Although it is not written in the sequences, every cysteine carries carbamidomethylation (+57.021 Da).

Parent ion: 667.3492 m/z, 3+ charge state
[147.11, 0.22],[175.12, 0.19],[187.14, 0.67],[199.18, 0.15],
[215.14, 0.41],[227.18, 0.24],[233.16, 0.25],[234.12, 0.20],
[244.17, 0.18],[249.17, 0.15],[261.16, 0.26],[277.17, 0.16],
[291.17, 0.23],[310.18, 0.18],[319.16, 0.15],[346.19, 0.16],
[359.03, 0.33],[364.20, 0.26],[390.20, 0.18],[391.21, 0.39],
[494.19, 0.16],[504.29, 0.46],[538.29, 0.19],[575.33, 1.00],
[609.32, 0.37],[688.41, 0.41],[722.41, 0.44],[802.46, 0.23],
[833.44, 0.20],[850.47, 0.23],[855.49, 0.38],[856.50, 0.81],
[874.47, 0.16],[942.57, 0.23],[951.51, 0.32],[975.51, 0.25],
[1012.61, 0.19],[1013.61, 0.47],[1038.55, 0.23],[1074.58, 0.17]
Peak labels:
- b5, 575.33
- b4, 504.29
- y6, 722.41
- b6, 688.41
- b3, 391.21
- y5, 609.32
- y8, 951.51
- y9, 1038.55
- b7, 802.46
- y7, 850.47
- y1, 147.11
- y7-NH3, 833.44
- y4, 538.29
- y2, 310.18
- b2, 277.17
- a2, 249.17
Likeliest peptide: [Delta:H(2)C(2)]-IHNLALNCSTQLADLYK [probable, 90%]
Mods: an acetaldehyde adduct on the N-terminus
Theoretical neutral mass: 1999.0197 Da
Precursor error: +3.0 ppm
Share of listed intensity explained: 44%
From protein: SEC24 homolog D, COPII coat complex component (Sec24d, Q6NXL1)
Residues: 762-778
Taxon: Mus musculus
Precursor neutral mass: 1999.026 Da
Order not shown by the fragments: I1-H2, D14-L15

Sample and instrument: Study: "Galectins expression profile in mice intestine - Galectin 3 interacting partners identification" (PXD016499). The sample was taken from Mus musculus. Conditions of this sample: strain: C57BL/6; material: jejunum enterocytes. Proteins were proteolysed with trypsin. Precursors were fragmented using HCD.